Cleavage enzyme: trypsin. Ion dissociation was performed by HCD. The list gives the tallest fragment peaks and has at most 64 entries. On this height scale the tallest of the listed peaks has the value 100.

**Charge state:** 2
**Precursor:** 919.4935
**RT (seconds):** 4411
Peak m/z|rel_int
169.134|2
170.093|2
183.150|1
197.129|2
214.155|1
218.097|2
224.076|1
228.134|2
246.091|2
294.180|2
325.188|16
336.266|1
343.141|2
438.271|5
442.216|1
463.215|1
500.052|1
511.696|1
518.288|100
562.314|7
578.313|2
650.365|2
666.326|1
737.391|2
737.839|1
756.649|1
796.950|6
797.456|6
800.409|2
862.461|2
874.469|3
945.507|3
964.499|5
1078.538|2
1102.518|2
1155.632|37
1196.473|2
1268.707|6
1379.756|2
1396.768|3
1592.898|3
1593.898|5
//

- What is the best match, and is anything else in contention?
  NMPVQLPLAHSGWLFK (confidence 99%)

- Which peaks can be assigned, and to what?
  a(2) 218.097
b(2) 246.091
y(2) 294.180
int PVQ 325.188
b(3) 343.141
int PVQL 438.271
b(4) 442.216
y(10) 2+ 578.313
y(5) 650.365
b(6)-NH3 666.326
y(6) 737.391
y(14) 2+ 796.950
y(14) 2+ M+1 797.456
y(15) 2+ 862.461
y(7) 874.469
y(8) 945.507
y(10) 1155.632
y(11) 1268.707
y(12)-NH3 1379.756
y(12) 1396.768
y(14) 1592.898

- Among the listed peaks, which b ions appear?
  b2, b3 and b4.

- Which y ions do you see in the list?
  y2, y5, y6, y7, y8, y10, y11, y12, y14 and y15.

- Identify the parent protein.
  DNA-directed RNA polymerase III subunit RPC4 (POLR3D, P05423), residues 175 to 190.